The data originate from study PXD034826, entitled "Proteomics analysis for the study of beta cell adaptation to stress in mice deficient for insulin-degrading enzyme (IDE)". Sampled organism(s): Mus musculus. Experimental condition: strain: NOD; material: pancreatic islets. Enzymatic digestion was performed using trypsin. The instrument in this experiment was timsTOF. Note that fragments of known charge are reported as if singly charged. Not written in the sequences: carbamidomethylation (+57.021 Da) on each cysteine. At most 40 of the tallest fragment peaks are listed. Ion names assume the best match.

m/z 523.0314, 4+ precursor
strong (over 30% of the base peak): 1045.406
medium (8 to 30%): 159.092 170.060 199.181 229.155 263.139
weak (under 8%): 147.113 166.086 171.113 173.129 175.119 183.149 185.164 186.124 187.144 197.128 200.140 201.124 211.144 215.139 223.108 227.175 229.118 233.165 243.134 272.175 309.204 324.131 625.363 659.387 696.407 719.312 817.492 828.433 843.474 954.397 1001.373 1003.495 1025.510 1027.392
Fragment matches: 147.113 = y(1), 159.092 = W immonium, 187.144 = y(3)++, 625.363 = y(5), 696.407 = y(6), 843.474 = y(7), 1003.495 = y(8)
Interpretation: WPTHPLLIQCFADHILK (confidence 90%)
Formula: C99H149N25O23S | Error: -0.7 ppm | Explained intensity: 12% | Bonds covered: 6 of 16 | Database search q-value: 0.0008 | From protein: Ferrochelatase, mitochondrial (Fech, P22315) | Position in protein: 226-242 | Neutral mass: 2088.096 Da